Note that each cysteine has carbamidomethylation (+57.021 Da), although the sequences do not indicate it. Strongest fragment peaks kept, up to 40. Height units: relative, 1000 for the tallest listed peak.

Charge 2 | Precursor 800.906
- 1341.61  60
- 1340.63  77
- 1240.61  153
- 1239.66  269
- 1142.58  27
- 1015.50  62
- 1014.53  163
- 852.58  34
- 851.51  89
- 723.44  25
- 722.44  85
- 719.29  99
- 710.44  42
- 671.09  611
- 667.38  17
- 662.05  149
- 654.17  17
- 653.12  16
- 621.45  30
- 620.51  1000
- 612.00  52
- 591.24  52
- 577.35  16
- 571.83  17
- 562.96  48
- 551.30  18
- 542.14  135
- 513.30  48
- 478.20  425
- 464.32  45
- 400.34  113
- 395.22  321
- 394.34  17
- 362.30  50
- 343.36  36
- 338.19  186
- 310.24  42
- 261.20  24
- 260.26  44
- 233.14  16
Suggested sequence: FITPQYEGNSGFLK, 99%
Mods: none
Bonds covered: 9 of 13
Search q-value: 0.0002
Residues the ladder does not order: F1-I2, G8-N9, G11-F12, L13-K14
Peak assignments: 260.26 y2; 464.32 y4; 551.30 y5; 722.44 y7; 851.51 y8; 1014.53 y9; 1142.58 y10; 1239.66 y11; 620.51 y11(2+); 1340.63 y12; 671.09 y12(2+); 261.20 b2; 362.30 b3; 1341.61 b12; 562.96 y10-H2O(2+); 662.05 y12-H2O(2+); 233.14 a2; 723.44 y7 13C; 852.58 y8 13C; 1015.50 y9 13C; 1240.61 y11 13C

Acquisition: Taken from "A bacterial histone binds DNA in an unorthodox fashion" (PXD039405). Proteins were digested with trypsin. Which fragmentation method? CID. Expect fragment mass errors of up to 0.5 m/z.